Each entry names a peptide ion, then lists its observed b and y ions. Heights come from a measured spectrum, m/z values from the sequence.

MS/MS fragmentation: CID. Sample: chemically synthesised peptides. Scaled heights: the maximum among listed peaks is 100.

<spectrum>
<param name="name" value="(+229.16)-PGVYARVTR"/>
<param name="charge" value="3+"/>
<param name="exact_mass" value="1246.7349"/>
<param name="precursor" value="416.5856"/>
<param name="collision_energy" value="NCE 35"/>
<productMz>175.12 188.12 266.17 276.17 301.69 327.22 375.24 383.22 384.24 432.76 437.26 461.27 483.31 486.80 531.34 537.32 602.37 646.38 717.41 765.44</productMz>
<intensity>21 6 2 12 6 3 43 11 40 5 44 13 100 10 2 67 2 25 7 2</intensity>
<annotation>"y1" "y3++" "y4++" "y2" "y5++" "b1" "y3" "y6++" "b2" "y7++" "b6++" "y8++" "b3" "b7++" "y4" "b8++" "y5" "b4" "b5" "y6"</annotation>
</spectrum>

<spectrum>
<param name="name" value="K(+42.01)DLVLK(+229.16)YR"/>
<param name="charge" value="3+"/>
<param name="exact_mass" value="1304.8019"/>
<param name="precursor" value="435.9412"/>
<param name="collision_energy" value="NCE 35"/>
<productMz>143.57 175.12 286.14 338.18 348.22 399.22 404.77 454.30 484.82 498.29 510.84 566.35 568.36</productMz>
<intensity>2 2 17 4 9 13 50 26 3 5 100 3 57</intensity>
<annotation>"b2++" "y1" "b2" "y2" "y3++" "b3" "y4++" "y5++" "b6++" "b4" "y6++" "b7++" "y7++"</annotation>
</spectrum>

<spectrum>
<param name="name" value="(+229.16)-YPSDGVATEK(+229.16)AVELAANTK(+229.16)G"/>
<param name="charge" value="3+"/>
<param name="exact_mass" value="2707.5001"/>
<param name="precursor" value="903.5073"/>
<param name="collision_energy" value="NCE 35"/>
<productMz>393.23 433.30 490.29 516.80 534.34 577.32 648.39 692.35 719.42 749.37 753.91 780.48 789.43 790.46 838.97 845.00 848.44 903.49 919.47 931.04 960.03 980.58 995.55 1009.09 1020.52 1031.07 1032.59 1066.60 1088.09 1110.12 1131.66 1138.61 1149.56 1158.64 1202.69 1506.82 1559.95 1577.86 1790.04</productMz>
<intensity>42 8 2 1 11 4 20 89 37 6 20 24 50 45 32 8 10 17 6 14 54 2 31 99 4 27 39 5 12 4 21 4 31 100 17 1 2 1 1</intensity>
<annotation>"b1" "y2" "b2" "y8++" "y3" "b3" "y4" "b4" "y5" "b5" "b10++" "y11++" "b11++" "y6" "b12++" "y12++" "b6" "b13++" "b7" "y14++" "b14++" "y15++" "b15++" "y16++" "b8" "b16++" "y8" "y17++" "b17++" "y18++" "y9" "b18++" "b9" "y19++" "y10" "b10" "y11" "b11" "y13"</annotation>
</spectrum>

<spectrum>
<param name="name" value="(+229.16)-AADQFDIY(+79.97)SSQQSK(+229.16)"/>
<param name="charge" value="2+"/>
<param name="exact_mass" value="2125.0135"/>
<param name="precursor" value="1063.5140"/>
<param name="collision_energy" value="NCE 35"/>
<productMz>301.21 372.24 376.28 463.31 487.27 591.37 615.33 625.30 719.42 756.35 762.40 806.46 820.38 877.43 893.49 913.41 990.51 1136.52 1233.54 1249.60 1320.57 1364.63 1407.60 1511.70 1535.66 1639.76 1663.72 1750.75 1754.78 1825.82</productMz>
<intensity>3 10 21 17 91 13 25 2 12 1 24 15 3 100 27 3 40 25 15 57 5 27 3 16 7 5 8 5 7 7</intensity>
<annotation>"b1" "b2" "y1" "y2" "b3" "y3" "b4" "y8++" "y4" "y10++" "b5" "y5" "y11++" "b6" "y6" "y13++" "b7" "y7" "b8" "y8" "b9" "y9" "b10" "y10" "b11" "y11" "b12" "b13" "y12" "y13"</annotation>
</spectrum>

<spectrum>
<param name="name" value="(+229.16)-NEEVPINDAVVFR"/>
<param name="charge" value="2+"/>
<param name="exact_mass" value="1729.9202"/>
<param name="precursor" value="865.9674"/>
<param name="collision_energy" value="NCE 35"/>
<productMz>322.19 344.21 421.26 473.26 520.32 591.36 602.30 701.37 706.39 798.42 820.43 911.50 933.52 1025.55 1030.57 1129.64 1140.57 1211.61 1258.68 1310.68 1387.72 1409.75 1556.82</productMz>
<intensity>2 9 3 22 2 76 76 86 4 2 5 8 3 4 100 30 45 6 18 8 7 5 6</intensity>
<annotation>"y2" "b1" "y3" "b2" "y4" "y5" "b3" "b4" "y6" "b5" "y7" "b6" "y8" "b7" "y9" "y10" "b8" "b9" "y11" "b10" "y12" "b11" "b12"</annotation>
</spectrum>

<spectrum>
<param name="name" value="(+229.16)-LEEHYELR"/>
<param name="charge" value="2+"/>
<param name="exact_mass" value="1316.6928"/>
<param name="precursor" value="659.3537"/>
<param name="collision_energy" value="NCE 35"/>
<productMz>288.20 343.25 359.19 369.70 417.25 451.23 472.30 488.23 515.76 572.30 580.31 601.34 717.37 738.40 846.41 901.46 975.45 1030.50 1143.59</productMz>
<intensity>55 10 1 7 3 7 23 1 37 12 9 35 37 19 20 12 19 100 21</intensity>
<annotation>"y2" "b1" "y5++" "b4++" "y3" "b5++" "b2" "y7++" "b6++" "b7++" "y4" "b3" "y5" "b4" "y6" "b5" "y7" "b6" "b7"</annotation>
</spectrum>

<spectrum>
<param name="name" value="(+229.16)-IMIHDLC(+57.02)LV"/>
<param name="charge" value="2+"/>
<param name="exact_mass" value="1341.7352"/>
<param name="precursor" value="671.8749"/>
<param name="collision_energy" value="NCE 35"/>
<productMz>231.17 343.25 362.72 391.20 420.24 474.29 476.78 556.79 587.38 613.34 724.44 756.37 839.46 952.55 1112.58</productMz>
<intensity>1 5 2 3 24 2 30 100 7 53 7 3 9 13 1</intensity>
<annotation>"y2" "b1" "b4++" "y3" "b5++" "b2" "b6++" "b7++" "b3" "b8++" "b4" "y6" "b5" "b6" "b7"</annotation>
</spectrum>

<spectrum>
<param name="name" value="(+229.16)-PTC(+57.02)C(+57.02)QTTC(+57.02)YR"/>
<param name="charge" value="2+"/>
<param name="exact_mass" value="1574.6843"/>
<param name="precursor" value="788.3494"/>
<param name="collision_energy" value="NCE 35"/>
<productMz>338.18 428.27 498.21 588.30 599.26 700.31 748.33 828.37 876.39 977.44 988.40 1078.49 1148.43 1238.52 1249.48 1401.58</productMz>
<intensity>22 44 28 44 44 61 67 33 94 89 61 100 78 72 50 67</intensity>
<annotation>"y2" "b2" "y3" "b3" "y4" "y5" "b4" "y6" "b5" "b6" "y7" "b7" "y8" "b8" "y9" "b9"</annotation>
</spectrum>

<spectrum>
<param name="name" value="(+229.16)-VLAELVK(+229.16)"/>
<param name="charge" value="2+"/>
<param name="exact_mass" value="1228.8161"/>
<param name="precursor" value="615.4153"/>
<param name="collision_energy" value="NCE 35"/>
<productMz>329.24 359.24 376.28 442.32 451.30 475.34 513.36 588.43 642.40 717.47 755.49 788.51 854.55 901.59</productMz>
<intensity>80 2 49 55 2 33 32 58 44 28 35 73 29 100</intensity>
<annotation>"b1" "y4++" "y1" "b2" "y6++" "y2" "b3" "y3" "b4" "y4" "b5" "y5" "b6" "y6"</annotation>
</spectrum>

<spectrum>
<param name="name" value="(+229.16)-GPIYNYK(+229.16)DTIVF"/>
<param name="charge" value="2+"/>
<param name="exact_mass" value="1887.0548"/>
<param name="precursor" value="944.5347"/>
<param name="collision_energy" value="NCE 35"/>
<productMz>287.19 497.33 647.88 660.39 705.40 755.92 774.43 812.46 862.00 1114.63 1228.68 1391.74 1601.88</productMz>
<intensity>1 4 8 4 97 47 5 100 91 3 5 2 3</intensity>
<annotation>"b1" "b3" "b7++" "b4" "b8++" "b9++" "b5" "b10++" "b11++" "y7" "y8" "y9" "y11"</annotation>
</spectrum>

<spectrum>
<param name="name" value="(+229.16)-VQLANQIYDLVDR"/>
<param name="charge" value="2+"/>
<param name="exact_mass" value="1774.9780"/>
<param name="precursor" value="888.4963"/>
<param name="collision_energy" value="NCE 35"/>
<productMz>290.15 329.24 389.21 457.30 502.30 570.38 617.33 641.42 755.46 780.39 883.52 893.47 996.60 1021.53 1135.57 1159.67 1206.61 1274.69 1319.70 1387.78 1447.75 1486.85 1601.87</productMz>
<intensity>2 27 4 43 100 33 16 36 22 20 3 2 31 12 29 15 41 99 30 13 46 9 65</intensity>
<annotation>"y2" "b1" "y3" "b2" "y4" "b3" "y5" "b4" "b5" "y6" "b6" "y7" "b7" "y8" "y9" "b8" "y10" "b9" "y11" "b10" "y12" "b11" "b12"</annotation>
</spectrum>

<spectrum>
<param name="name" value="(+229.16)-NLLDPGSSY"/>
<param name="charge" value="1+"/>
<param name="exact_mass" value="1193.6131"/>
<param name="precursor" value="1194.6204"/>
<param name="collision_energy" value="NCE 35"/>
<productMz>344.21 457.30 510.22 570.38 685.41 839.48 926.51 1013.55</productMz>
<intensity>2 7 1 10 100 2 4 4</intensity>
<annotation>"b1" "b2" "y5" "b3" "b4" "b6" "b7" "b8"</annotation>
</spectrum>